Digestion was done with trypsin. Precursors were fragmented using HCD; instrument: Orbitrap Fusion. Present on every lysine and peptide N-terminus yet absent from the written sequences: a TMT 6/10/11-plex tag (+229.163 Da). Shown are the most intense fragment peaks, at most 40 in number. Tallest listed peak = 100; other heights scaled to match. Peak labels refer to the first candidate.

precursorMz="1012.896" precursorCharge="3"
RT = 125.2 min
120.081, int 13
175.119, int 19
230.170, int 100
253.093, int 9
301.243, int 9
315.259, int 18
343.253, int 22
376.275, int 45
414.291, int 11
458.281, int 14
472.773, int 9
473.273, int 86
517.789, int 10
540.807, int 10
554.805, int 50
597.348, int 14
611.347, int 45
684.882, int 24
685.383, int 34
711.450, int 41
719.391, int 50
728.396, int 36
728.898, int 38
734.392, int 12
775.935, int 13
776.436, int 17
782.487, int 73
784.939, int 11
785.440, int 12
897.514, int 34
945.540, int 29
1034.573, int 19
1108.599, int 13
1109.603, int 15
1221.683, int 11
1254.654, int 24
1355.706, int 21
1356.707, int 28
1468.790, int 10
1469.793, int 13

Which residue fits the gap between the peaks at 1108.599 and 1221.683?
The separation is 113.084, consistent with leucine or isoleucine (L/I) at residue mass 113.084.

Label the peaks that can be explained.
120.081 immonium F; 175.119 y1; 230.170 tag ion; 253.093 int. HD; 473.273 b5^2; 517.789 y10^2; 554.805 b6^2; 611.347 b7^2; 684.882 b8^2; 685.383 b8^2 M+1; 711.450 y7; 719.391 b9-18^2; 728.396 b9^2; 728.898 b9^2 M+1; 775.935 b10-18^2; 776.436 b10-18^2 M+1; 782.487 y8; 784.939 b10^2; 785.440 b10^2 M+1; 897.514 y9; 945.540 b5; 1034.573 y10; 1108.599 b6; 1109.603 b6 M+1; 1221.683 b7; 1254.654 y12; 1355.706 y13; 1356.707 y13 M+1; 1468.790 y14; 1469.793 y14 M+1

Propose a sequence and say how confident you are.
KGGEDYIFSLLTGYHDAPAGVVLR
How sure: high

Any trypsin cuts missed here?
After K1; 1 in total.